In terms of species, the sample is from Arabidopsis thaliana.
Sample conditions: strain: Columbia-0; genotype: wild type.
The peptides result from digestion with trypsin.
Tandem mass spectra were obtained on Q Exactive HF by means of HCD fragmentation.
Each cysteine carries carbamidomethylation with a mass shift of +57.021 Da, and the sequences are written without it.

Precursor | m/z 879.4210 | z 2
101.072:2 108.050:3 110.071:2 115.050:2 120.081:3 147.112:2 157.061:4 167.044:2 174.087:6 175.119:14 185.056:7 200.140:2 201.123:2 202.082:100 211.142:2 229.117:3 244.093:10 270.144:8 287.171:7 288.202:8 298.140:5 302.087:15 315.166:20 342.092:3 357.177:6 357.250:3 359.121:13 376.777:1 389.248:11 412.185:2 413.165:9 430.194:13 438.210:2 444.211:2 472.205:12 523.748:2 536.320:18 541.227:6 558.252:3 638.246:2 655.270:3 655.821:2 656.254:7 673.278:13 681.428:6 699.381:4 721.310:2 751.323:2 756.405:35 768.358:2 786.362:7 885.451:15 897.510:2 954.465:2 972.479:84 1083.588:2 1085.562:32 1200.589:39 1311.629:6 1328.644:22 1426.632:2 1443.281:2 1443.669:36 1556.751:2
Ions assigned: 101.072 -> immonium Q; 120.081 -> immonium F; 174.087 -> a2; 175.119 -> y1; 185.056 -> b2-NH3; 201.123 -> internal-IS; 202.082 -> b2; 229.117 -> internal-ID; 244.093 -> internal-DQ; 287.171 -> a3; 288.202 -> y2; 298.140 -> b3-NH3; 315.166 -> b3; 357.177 -> internal-IDQ; 359.121 -> internal-DQD; 389.248 -> y3; 412.185 -> b4-H2O; 413.165 -> b4-NH3; 430.194 -> b4; 444.211 -> internal-QDIS; 472.205 -> internal-IDQD; 536.320 -> y4; 541.227 -> b5-NH3; 558.252 -> b5; 655.270 -> b6-H2O; 655.821 -> y11-H2O(2+); 656.254 -> b6-NH3; 673.278 -> b6; 699.381 -> y5; 756.405 -> y6; 768.358 -> b7-H2O; 786.362 -> b7; 885.451 -> y7; 954.465 -> y8-H2O; 972.479 -> y8; 1085.562 -> y9; 1200.589 -> y10; 1311.629 -> y11-NH3; 1328.644 -> y11; 1443.669 -> y12; 1556.751 -> y13
Likeliest peptide: SNIDQDISEGYFTLR (99%)
Chemical formula: C76H116N20O28 | Precursor error: +0.4 ppm | Explained intensity: 89% | Bonds covered: 13 of 14 | Precursor neutral mass: 1756.827 Da